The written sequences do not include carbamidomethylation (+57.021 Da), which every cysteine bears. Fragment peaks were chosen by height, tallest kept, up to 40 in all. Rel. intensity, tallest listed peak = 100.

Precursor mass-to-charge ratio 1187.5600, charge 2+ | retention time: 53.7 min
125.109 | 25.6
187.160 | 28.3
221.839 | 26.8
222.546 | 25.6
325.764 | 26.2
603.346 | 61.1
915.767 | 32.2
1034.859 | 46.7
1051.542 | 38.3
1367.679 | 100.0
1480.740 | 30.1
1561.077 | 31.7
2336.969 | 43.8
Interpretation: NSTEDIM(ox)SLSTQGDYINLQTK, 60%; else anything else, 40%
Observed mass: 2373.105 Da
Fragment annotation: [(603.346, "y5"), (1051.542, "y9"), (1367.679, "y12"), (1480.740, "y13")]

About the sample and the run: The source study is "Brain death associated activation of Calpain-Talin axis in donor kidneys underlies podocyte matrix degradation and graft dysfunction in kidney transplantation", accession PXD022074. Sampled organism(s): Homo sapiens. Sample details: run type: fraction series; material: kidney cortex biopsy, pooled; fraction: gel slice 20. The digesting enzyme was trypsin. Analysis was carried out on Q Exactive HF.